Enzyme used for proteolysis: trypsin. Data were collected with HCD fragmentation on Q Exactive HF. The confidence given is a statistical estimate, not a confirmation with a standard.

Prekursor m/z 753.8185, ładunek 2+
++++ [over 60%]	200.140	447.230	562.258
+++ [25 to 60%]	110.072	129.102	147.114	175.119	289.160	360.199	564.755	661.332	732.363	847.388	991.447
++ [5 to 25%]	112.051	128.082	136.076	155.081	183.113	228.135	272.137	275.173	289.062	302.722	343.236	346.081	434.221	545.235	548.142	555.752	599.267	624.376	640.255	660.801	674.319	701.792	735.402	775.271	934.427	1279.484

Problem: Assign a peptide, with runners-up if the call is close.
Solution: NIC(+47.98)HGSDAVDSANR (confidence 0.90)

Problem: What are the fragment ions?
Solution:
* 110.072 = immonium H
* 175.119 = y1
* 200.140 = a2
* 228.135 = b2
* 272.137 = y2-NH3
* 289.062 = internal C(+47.98)H
* 289.160 = y2
* 346.081 = internal C(+47.98)HG
* 360.199 = y3
* 447.230 = y4
* 545.235 = y5-NH3
* 555.752 = y11-H2O^2
* 562.258 = y5
* 564.755 = y11^2
* 640.255 = y12^2
* 661.332 = y6
* 732.363 = y7
* 775.271 = b7
* 847.388 = y8
* 934.427 = y9
* 991.447 = y10
* 1279.484 = y12

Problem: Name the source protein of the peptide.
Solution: Nucleoside diphosphate kinase (ndk-1, Q93576, Caenorhabditis elegans), residues 115 to 128.